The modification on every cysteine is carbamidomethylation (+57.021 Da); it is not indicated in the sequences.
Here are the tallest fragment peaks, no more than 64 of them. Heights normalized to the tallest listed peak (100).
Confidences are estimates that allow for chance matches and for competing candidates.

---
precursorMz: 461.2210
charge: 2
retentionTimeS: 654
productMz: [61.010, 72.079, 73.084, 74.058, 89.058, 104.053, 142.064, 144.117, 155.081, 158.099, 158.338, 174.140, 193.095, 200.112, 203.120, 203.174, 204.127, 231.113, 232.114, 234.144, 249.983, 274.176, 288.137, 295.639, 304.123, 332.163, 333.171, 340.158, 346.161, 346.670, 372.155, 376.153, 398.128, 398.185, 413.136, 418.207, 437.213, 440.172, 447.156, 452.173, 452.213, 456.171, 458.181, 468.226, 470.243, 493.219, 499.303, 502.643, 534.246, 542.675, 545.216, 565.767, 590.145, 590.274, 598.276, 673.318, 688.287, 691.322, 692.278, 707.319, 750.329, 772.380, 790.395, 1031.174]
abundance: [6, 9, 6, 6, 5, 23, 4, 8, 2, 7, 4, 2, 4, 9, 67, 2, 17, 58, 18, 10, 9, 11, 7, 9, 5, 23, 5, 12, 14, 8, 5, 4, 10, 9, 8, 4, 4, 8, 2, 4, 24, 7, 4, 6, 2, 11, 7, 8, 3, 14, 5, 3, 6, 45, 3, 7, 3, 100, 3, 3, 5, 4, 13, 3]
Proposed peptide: MVTPGSDSK (confidence 0.95)
Modifications: none | Calculated mass: 920.4273 Da | Bonds covered: 5 of 8 | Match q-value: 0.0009 | Measured neutral mass: 920.427 Da | Cleavage: one end was not made by the enzyme
Assignments:
234.144	y(2)
493.219	y(5)
590.274	y(6)
295.639	y(6)++
691.322	y(7)
346.161	y(7)++
790.395	y(8)
231.113	b(2)
332.163	b(3)
688.287	b(7)
673.318	y(7)-H2O
772.380	y(8)-H2O
468.226	b(5)-H2O
203.120	a(2)
452.213	parent-H2O++
155.081	int PG
72.079	immonium V
74.058	immonium T
104.053	immonium M

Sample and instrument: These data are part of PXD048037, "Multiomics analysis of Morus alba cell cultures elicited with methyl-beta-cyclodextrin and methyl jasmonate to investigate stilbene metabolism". Species: Morus alba. Morus alba cell suspension cultures were elicited with methyl-beta-cyclodextrin plus methyl jasmonate to study stilbene biosynthesis. Elicited and control cultures were sampled over a time course, and label-free proteomics was run at 24, 48 and 72 hours alongside RNA-seq used to reannotate the genome. Conditions of this sample: material: suspension culture cells; extract: total protein, phenol extraction, tryptic digest. Cleaved with trypsin. Spectra were recorded on 6550 iFunnel Q-TOF LC/MS using CID fragmentation.